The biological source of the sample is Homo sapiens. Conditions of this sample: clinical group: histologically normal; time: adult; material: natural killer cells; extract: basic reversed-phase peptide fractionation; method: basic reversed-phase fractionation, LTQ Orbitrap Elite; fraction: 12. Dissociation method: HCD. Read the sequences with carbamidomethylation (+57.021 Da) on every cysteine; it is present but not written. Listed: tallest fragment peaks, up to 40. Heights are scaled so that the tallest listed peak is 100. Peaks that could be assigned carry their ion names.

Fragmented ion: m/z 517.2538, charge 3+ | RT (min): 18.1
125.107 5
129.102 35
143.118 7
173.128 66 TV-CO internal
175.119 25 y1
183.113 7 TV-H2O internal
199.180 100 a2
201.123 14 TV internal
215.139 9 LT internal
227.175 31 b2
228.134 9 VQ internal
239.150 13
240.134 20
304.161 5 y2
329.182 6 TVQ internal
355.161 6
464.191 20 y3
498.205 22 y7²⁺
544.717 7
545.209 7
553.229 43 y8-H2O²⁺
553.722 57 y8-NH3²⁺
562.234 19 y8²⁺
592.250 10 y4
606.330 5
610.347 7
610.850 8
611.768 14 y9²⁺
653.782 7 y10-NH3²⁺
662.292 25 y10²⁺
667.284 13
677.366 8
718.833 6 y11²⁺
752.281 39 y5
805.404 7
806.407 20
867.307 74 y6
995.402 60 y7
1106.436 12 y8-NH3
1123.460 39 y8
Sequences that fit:
* LLTVQKDCQCER (0.99)
Modifications: only the fixed ones | Elemental formula: C62H108N20O22S2 | Mass error: +0.5 ppm | Matched intensity: 81% | Bonds covered: 11 of 11 | Taxon: Homo sapiens | Measured neutral mass: 1548.740 Da | Order not fixed by the main ion series: none